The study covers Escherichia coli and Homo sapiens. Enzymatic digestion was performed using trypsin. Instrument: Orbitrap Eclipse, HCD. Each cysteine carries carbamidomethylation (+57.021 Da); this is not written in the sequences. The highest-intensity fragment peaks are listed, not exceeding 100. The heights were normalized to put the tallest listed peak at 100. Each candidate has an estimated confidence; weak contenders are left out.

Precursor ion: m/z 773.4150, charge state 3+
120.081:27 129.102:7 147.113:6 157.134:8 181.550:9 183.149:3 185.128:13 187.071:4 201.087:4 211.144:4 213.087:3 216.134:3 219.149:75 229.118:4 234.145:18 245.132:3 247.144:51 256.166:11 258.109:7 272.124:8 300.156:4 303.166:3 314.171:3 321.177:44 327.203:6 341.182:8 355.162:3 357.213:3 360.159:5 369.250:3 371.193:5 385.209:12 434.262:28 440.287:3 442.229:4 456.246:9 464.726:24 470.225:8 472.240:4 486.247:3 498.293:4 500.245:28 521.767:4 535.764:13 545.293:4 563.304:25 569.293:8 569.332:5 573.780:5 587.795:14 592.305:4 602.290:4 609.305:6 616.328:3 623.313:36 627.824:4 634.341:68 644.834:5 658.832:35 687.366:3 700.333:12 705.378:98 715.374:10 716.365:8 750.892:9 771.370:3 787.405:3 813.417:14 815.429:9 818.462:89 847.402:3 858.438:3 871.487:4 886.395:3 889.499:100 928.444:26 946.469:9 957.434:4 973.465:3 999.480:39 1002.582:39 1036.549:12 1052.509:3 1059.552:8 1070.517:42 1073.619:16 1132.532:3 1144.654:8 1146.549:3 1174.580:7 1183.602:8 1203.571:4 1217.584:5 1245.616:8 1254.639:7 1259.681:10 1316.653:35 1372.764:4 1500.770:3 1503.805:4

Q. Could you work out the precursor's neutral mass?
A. 2317.223 Da, from (m/z − 1.00728) × 3.

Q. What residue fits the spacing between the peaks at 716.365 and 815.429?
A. Taking the difference yields 99.064, in agreement with valine (V), residue mass 99.068.

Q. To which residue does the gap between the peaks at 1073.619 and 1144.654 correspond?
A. It works out to 71.035, which fits alanine (A) (residue mass 71.037).

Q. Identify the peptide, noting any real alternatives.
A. VFPDKEVMLDAALALAAEISSK
ID confidence: confident
Alternatives: none close

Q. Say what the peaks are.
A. 889.499 [y9] | 705.378 [y7] | 818.462 [y8] | 219.149 [a2] | 634.341 [y6] | 247.144 [b2] | 321.177 [y3] | 1002.582 [y10] | 623.313 [b11²⁺] | 658.832 [b12²⁺] | 1316.653 [b12] | 434.262 [y4] | 120.081 [imm. F] | 563.304 [y5] | 234.145 [y2] | 1073.619 [y11] | 587.795 [b10²⁺] | 185.128 [int(AL)] | 700.333 [int(PDKEVM)] | 1036.549 [y20²⁺] | 385.209 [int(LAAE)] | 256.166 [int(AAL)] | 715.374 [b13²⁺] | 1259.681 [y13] | 946.469 [b8] | 815.429 [b7] | 750.892 [b14²⁺] | 157.134 [int(AL-CO)] | 1245.616 [b11] | 569.293 [int(PDKEV)] | 716.365 [b6] | 341.182 [int(PDK)] | 470.225 [int(PDKE)] | 272.124 [int(AAE)] | 1059.552 [b9] | 1144.654 [y12] | 1174.580 [b10] | 258.109 [int(DAA)] | 129.102 [y1-H2O] | 147.113 [y1] | 327.203 [int(AALA)] | 360.159 [int(EVM)] | 371.193 [int(LDAA)] | 201.087 [int(AE)] | 1503.805 [y15] | 521.767 [b9-NH3²⁺] | 545.293 [y5-H2O] | 229.118 [int(EV)] | 1372.764 [y14] | 300.156 [int(LDA)] | 187.071 [int(DA)] | 472.240 [int(DKEV)] | 871.487 [y9-H2O] | 687.366 [y7-H2O] | 216.134 [y2-H2O] | 357.213 [int(KEV)] | 314.171 [int(AEI)] | 1500.770 [b14] | 369.250 [int(ALAL)] | 245.132 [int(ML)] | 213.087 [int(PD)] | 616.328 [y6-H2O] | 303.166 [y3-H2O]

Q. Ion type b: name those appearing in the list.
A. b2, b6, b7, b8, b9, b10, b11, b12, b13 and b14.